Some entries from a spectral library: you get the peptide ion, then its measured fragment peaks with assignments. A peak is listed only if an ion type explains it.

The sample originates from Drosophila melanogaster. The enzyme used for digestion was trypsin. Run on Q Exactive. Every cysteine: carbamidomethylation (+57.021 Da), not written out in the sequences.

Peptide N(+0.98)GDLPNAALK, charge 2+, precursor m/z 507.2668
613.36	1.00 "y_6"
288.08	0.94 "b_3"
129.10	0.26 "y_1-18"
147.11	0.19 "y_1"
173.06	0.18 "b_2"
283.14	0.18 "internal-PNA"
354.18	0.16 "internal-PNAA"
373.17	0.14 "a_4"
145.06	0.12 "a_2"
130.09	0.12 "y_1-17"
186.09	0.10 "internal-NA"
201.12	0.10 "internal-DL-28"
212.10	0.07 "internal-PN"
726.45	0.07 "y_7"
402.27	0.05 "y_4"
401.17	0.05 "b_4"
467.26	0.04 "internal-PNAAL"
270.07	0.04 "b_3-18"
260.20	0.04 "y_2"
516.31	0.04 "y_5"
229.12	0.04 "internal-DL"
Probability: 98%

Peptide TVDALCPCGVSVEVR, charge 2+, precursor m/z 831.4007
1002.51	1.00 "y_9"
1162.54	0.41 "y_10"
316.15	0.13 "b_3"
173.13	0.12 "a_2"
387.19	0.10 "b_4"
201.12	0.09 "b_2"
482.26	0.08 "b_5-18"
589.33	0.08 "y_5"
175.12	0.05 "y_1"
274.19	0.05 "y_2"
300.15	0.04 "internal-DAL"
1275.61	0.04 "y_11"
500.27	0.03 "b_5"
745.42	0.03 "y_7"
286.14	0.02 "internal-VDA"
403.23	0.02 "y_3"
501.75	0.02 "y_9^2+"
133.04	0.02 "imm C(cam)"
369.18	0.02 "b_4-18"
274.12	0.01 "internal-LC"
414.18	0.01 "internal-PCGV"
185.13	0.01 "internal-AL"
Probability: 99%

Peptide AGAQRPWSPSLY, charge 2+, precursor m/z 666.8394
854.43	1.00 "b_8"
1038.50	0.52 "b_10"
1020.49	0.38 "b_10-18"
136.08	0.37 "imm Y"
479.25	0.29 "y_4"
182.08	0.22 "y_1"
510.75	0.21 "b_10-18^2+"
484.26	0.17 "b_5"
295.16	0.17 "y_2"
1151.60	0.16 "b_11"
767.40	0.15 "b_7"
519.76	0.12 "b_10^2+"
739.39	0.12 "a_7"
101.07	0.12 "a_2"
200.10	0.10 "b_3"
Probability: 99%

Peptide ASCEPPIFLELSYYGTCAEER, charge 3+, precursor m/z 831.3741
822.34	1.00 "y_7"
985.40	0.84 "y_8"
136.08	0.67 "imm Y"
1235.49	0.43 "y_10"
755.34	0.28 "b_7"
120.08	0.28 "imm F"
902.40	0.24 "b_8"
1148.46	0.23 "y_9"
765.31	0.17 "y_6"
2044.94	0.17 "y_17"
175.12	0.16 "y_1"
304.16	0.15 "y_2"
308.20	0.14 "internal-PPI"
1015.50	0.12 "b_9"
697.39	0.12 "internal-PPIFLE"
448.15	0.11 "b_4"
301.10	0.11 "b_3-18"
243.13	0.11 "internal-LE"
664.28	0.08 "y_5"
133.04	0.08 "imm C(cam)"
261.16	0.08 "internal-IF"
504.24	0.08 "y_4"
102.06	0.07 "imm E"
804.34	0.07 "y_7-18"
215.14	0.06 "internal-LE-28"
1022.99	0.06 "y_17^2+"
201.12	0.05 "internal-LS"
290.08	0.05 "internal-CE"
1144.53	0.04 "b_10"
974.46	0.04 "y_16^2+"
433.20	0.04 "y_3"
319.11	0.03 "b_3"
967.40	0.03 "y_8-18"
568.35	0.03 "internal-PPIFL"
233.17	0.03 "internal-IF-28"
Probability: 99%

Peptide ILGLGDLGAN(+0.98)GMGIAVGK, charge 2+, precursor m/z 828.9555
975.50	1.00 "y_11"
284.20	0.80 "b_3"
204.13	0.59 "y_2"
199.18	0.56 "a_2"
1260.62	0.53 "y_14"
227.18	0.33 "b_2"
847.43	0.31 "y_9"
374.24	0.30 "y_4"
129.10	0.28 "y_1-18"
343.16	0.27 "internal-GLGD"
1088.57	0.24 "y_12"
143.12	0.22 "internal-LG-28"
303.20	0.21 "y_3"
918.46	0.19 "y_10"
732.41	0.18 "y_8"
544.35	0.16 "y_6"
171.11	0.14 "internal-LG"
130.09	0.13 "y_1-17"
1430.73	0.12 "y_16"
147.11	0.08 "y_1"
286.14	0.06 "internal-LGD"
569.32	0.05 "b_6"
541.33	0.05 "a_6"
399.22	0.05 "internal-LGDL"
185.13	0.04 "internal-IA"
Probability: 99%